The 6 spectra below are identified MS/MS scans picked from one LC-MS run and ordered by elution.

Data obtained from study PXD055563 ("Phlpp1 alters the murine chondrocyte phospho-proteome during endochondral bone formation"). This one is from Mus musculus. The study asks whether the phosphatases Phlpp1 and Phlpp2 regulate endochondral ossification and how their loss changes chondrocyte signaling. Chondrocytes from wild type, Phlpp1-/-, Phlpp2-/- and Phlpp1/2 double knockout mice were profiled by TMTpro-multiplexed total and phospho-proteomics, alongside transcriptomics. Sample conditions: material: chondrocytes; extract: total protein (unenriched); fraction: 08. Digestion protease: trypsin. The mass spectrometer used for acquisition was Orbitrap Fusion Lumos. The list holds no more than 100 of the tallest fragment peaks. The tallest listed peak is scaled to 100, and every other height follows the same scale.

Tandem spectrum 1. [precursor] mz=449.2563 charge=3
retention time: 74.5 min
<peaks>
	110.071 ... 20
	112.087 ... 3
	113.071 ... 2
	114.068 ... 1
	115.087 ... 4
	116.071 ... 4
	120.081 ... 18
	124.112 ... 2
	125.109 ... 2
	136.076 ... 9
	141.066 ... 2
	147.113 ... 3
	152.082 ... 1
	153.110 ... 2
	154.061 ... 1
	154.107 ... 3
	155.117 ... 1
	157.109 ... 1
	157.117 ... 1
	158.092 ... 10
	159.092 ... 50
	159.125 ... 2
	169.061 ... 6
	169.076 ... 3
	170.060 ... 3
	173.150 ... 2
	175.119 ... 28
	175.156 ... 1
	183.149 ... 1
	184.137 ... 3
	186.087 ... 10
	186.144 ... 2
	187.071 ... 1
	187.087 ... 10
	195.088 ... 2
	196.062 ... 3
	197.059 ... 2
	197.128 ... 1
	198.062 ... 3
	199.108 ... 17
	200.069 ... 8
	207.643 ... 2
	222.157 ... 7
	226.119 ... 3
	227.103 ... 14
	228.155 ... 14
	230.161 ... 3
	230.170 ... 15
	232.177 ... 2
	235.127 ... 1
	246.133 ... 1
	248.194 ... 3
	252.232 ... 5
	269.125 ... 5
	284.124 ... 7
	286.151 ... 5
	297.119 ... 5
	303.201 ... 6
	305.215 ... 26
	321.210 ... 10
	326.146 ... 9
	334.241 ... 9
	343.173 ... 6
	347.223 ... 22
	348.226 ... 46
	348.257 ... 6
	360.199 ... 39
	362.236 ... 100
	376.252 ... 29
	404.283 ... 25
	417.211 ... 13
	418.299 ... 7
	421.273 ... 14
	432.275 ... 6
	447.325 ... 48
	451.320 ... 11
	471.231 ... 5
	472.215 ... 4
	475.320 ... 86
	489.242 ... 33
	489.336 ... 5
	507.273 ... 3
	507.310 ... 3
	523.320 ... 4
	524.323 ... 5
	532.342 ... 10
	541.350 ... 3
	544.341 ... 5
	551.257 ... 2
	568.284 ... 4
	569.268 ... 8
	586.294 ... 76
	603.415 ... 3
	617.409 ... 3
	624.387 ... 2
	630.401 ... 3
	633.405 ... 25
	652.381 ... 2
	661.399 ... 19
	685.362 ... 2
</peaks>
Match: (tmtpro)-GLWVPEGQR
Reliability: 99%
Other candidates: nothing close
Matched peaks: 112.087: immonium R-NH3, 157.109: y1-H2O, 158.092: y1-NH3, 159.092: immonium W, 169.061: int EG-H2O, 175.119: y1, 186.087: int GQ, 187.071: int EG, 197.128: int VP, 199.108: int PE-CO, 227.103: int PE, 284.124: int PEG, 286.151: y2-NH3, 305.215: cleaved tag, 334.241: a1, 343.173: y3-NH3, 360.199: y3, 362.236: b1, 447.325: a2, 471.231: y4-H2O, 472.215: y4-NH3, 475.320: b2, 489.242: y4, 568.284: y5-H2O, 569.268: y5-NH3, 586.294: y5, 633.405: a3, 661.399: b3, 685.362: y6

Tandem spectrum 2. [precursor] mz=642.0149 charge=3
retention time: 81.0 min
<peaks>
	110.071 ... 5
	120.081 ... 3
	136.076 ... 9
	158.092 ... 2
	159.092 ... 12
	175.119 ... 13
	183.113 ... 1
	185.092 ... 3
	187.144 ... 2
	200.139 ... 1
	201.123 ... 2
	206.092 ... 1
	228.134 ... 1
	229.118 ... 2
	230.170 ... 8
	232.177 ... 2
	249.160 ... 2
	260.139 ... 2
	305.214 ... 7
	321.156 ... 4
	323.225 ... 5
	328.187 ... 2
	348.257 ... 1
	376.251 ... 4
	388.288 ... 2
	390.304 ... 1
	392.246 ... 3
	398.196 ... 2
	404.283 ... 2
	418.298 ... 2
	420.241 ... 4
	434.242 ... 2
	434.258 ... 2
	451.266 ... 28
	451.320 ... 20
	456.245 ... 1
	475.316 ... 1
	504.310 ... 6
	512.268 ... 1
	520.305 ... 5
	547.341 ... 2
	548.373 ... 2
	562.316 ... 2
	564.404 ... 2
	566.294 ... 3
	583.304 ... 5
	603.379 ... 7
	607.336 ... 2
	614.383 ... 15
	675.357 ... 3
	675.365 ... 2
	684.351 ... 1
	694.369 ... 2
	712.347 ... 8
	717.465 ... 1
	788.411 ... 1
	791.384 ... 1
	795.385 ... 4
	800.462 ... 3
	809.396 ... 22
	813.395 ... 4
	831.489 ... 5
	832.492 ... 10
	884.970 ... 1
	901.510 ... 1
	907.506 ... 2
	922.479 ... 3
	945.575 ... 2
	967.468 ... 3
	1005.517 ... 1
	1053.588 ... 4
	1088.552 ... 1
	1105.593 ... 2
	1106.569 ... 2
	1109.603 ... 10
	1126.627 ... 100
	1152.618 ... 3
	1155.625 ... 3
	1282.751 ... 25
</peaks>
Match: (tmtpro)-SQSSDLTTWYK(tmtpro)
Reliability: 99%
Other candidates: nothing close
Matched peaks: 136.076: immonium Y, 159.092: immonium W, 305.214: cleaved tag, 392.246: b1, 451.320: y1, 520.305: b2, 607.336: b3, 614.383: y2, 694.369: b4, 791.384: b5-H2O, 800.462: y3, 809.396: b5, 901.510: y4, 922.479: b6, 1005.517: b7-H2O, 1106.569: b8-H2O
Probably mixed in: (tmtpro)-AQVLDLYR (2+), giving 175.119: y1, 451.266: y3, 504.310: b2, 566.294: y4, 603.379: b3, 831.489: b5

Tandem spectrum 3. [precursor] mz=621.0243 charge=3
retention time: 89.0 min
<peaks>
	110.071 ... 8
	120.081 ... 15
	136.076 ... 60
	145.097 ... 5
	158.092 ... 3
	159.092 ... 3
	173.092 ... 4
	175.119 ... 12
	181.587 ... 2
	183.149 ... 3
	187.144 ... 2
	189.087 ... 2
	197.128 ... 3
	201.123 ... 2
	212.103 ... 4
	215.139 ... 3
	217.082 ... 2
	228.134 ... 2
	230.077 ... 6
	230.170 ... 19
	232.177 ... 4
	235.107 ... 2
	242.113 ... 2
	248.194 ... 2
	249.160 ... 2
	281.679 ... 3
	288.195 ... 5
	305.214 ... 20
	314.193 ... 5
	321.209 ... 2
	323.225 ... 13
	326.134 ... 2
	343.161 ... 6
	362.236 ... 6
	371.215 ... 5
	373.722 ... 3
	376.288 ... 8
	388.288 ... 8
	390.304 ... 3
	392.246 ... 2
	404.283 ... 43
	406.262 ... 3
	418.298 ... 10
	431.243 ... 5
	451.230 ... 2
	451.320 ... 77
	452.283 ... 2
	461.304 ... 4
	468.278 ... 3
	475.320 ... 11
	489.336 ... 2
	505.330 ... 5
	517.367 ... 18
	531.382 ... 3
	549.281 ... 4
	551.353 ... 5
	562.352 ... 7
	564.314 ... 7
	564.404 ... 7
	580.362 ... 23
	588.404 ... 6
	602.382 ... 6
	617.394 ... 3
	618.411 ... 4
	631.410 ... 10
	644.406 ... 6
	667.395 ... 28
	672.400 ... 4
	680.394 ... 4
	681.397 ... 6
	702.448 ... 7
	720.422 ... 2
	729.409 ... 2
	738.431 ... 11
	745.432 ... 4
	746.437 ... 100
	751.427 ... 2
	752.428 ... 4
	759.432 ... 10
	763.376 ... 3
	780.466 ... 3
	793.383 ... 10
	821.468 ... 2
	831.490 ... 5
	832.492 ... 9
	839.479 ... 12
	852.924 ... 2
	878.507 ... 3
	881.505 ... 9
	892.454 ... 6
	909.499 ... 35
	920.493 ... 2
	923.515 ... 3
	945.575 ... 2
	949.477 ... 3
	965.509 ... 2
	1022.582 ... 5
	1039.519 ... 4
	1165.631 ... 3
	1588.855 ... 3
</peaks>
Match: (tmtpro)-VINDYLTASEK(tmtpro)
Reliability: 99%
Other candidates: nothing close
Matched peaks: 136.076: immonium Y, 145.097: int TA-CO, 173.092: int TA, 187.144: int LT-CO, 189.087: int SE-CO, 197.128: int LT-H2O, 215.139: int LT, 217.082: int SE, 228.134: int IN, 230.077: int ND, 281.679: y2-H2O 2+, 305.214: cleaved tag, 343.161: int IND, 376.288: a1, 404.283: b1, 451.320: y1, 517.367: b2, 562.352: y2-H2O, 580.362: y2, 631.410: b3, 667.395: y3, 720.422: y4-H2O, 738.431: y4, 746.437: b4, 821.468: y5-H2O, 839.479: y5, 881.505: a5, 909.499: b5, 1022.582: b6

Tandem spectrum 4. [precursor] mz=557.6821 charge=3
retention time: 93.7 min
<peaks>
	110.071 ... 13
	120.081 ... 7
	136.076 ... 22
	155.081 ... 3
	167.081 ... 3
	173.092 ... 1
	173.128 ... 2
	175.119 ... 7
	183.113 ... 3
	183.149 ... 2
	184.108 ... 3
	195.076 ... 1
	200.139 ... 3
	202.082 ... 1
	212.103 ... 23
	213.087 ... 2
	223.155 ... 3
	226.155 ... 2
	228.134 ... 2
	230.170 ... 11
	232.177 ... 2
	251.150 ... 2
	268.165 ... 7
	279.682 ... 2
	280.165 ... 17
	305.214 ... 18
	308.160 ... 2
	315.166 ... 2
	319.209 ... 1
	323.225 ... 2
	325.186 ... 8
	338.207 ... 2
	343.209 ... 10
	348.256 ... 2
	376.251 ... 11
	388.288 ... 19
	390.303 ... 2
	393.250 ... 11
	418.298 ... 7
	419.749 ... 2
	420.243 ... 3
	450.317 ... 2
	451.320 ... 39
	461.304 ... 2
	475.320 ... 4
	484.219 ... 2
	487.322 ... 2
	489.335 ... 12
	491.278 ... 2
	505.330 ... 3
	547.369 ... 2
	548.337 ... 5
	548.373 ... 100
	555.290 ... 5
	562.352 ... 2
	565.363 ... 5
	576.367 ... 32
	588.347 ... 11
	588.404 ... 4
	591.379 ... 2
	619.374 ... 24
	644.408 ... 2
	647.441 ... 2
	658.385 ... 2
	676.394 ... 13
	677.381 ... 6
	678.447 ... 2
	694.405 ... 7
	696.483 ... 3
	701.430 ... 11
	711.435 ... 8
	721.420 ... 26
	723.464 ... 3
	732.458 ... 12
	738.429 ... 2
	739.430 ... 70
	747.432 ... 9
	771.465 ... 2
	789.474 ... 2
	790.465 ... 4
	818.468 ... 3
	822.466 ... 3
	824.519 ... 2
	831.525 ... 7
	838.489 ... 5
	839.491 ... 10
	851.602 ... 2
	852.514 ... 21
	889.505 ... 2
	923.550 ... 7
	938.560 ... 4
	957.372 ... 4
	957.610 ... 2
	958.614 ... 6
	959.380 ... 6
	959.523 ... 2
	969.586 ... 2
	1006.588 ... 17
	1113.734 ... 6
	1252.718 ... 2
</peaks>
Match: (tmtpro)-AISYLATVPK(tmtpro)
Reliability: 99%
Other candidates: nothing close
Matched peaks: 136.076: immonium Y, 155.081: int AT-H2O, 173.092: int AT, 305.214: cleaved tag, 348.256: a1, 376.251: b1, 451.320: y1, 489.335: b2, 548.337: y7 2+, 548.373: y2, 576.367: b3, 647.441: y3, 711.435: a4, 721.420: b4-H2O, 739.430: b4, 824.519: a5, 852.514: b5, 923.550: b6, 1006.588: b7-H2O

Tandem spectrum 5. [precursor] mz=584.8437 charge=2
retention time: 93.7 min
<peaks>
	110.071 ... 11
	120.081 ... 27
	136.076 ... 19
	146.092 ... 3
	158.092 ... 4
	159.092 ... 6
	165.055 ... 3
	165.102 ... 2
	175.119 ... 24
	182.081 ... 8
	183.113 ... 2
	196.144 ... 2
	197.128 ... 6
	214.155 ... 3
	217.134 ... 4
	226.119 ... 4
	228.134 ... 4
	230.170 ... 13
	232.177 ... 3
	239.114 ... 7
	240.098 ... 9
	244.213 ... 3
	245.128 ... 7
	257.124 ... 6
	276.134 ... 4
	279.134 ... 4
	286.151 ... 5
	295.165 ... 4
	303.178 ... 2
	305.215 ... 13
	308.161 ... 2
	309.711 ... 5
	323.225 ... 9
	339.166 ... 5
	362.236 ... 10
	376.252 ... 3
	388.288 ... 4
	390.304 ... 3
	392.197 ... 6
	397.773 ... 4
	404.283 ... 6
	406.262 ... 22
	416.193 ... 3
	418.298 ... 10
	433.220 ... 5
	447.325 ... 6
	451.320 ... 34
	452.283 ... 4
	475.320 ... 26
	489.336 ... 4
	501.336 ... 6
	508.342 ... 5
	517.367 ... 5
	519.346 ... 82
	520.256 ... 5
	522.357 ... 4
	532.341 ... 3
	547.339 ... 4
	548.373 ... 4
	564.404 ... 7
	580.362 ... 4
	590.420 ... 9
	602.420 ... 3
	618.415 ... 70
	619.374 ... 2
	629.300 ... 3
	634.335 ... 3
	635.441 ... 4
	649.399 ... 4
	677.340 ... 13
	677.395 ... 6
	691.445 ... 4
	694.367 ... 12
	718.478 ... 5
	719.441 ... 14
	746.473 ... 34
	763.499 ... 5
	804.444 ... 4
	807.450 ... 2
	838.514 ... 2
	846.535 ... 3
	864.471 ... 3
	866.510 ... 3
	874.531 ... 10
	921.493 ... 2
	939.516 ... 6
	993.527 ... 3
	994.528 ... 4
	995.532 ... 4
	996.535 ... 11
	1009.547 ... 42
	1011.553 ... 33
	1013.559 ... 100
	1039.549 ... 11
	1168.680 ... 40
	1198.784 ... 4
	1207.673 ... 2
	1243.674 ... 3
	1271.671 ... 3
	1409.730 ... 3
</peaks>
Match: (tmtpro)-GLPFFQR
Reliability: 90%
Other candidates: nothing close
Matched peaks: 120.081: immonium F, 158.092: y1-NH3, 175.119: y1, 286.151: y2-NH3, 303.178: y2, 305.215: cleaved tag, 362.236: b1, 433.220: y3-NH3, 447.325: a2, 475.320: b2, 677.340: y5-NH3, 691.445: a4, 694.367: y5, 719.441: b4, 807.450: y6, 838.514: a5, 866.510: b5, 1168.680: precursor

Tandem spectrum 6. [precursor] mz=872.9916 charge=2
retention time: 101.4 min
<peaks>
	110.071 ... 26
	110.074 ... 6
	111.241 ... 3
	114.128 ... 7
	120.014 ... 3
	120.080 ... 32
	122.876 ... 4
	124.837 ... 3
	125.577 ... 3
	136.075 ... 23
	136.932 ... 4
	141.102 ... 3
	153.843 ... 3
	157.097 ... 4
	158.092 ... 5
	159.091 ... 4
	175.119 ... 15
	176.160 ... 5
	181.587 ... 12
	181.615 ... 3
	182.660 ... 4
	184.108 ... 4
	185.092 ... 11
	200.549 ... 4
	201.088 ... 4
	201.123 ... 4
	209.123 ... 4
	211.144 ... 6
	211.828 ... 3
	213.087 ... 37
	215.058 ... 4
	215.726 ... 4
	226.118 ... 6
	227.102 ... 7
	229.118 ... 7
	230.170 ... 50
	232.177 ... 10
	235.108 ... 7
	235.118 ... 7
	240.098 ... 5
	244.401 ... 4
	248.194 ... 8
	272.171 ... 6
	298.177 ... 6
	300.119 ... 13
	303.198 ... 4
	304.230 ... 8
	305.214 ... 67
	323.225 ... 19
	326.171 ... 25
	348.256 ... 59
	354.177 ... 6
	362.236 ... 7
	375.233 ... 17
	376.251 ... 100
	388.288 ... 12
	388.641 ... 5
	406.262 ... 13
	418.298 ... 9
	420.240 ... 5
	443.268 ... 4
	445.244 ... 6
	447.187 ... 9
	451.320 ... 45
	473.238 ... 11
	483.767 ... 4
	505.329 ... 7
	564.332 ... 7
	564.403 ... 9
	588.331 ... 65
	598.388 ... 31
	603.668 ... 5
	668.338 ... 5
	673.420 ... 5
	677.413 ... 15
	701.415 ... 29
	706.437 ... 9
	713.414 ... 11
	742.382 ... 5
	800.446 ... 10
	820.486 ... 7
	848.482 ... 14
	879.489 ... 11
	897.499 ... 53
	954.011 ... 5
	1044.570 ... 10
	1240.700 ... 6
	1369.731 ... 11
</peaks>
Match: (tmtpro)-APDLFPSDFK(tmtpro)
Reliability: 99%
Other candidates: nothing close
Matched peaks: 120.080: immonium F, 157.097: int PS-CO, 185.092: int PS, 201.123: int DL-CO, 213.087: int PD, 229.118: int DL, 300.119: int PSD, 305.214: cleaved tag, 326.171: int PDL, 348.256: a1, 376.251: b1, 445.244: int LFPS, 447.187: int FPSD, 451.320: y1, 473.238: int PDLF, 588.331: b3, 598.388: y2, 673.420: a4, 701.415: b4, 713.414: y3, 800.446: y4, 820.486: a5, 848.482: b5, 879.489: y5-H2O, 897.499: y5, 1044.570: y6, 1369.731: y9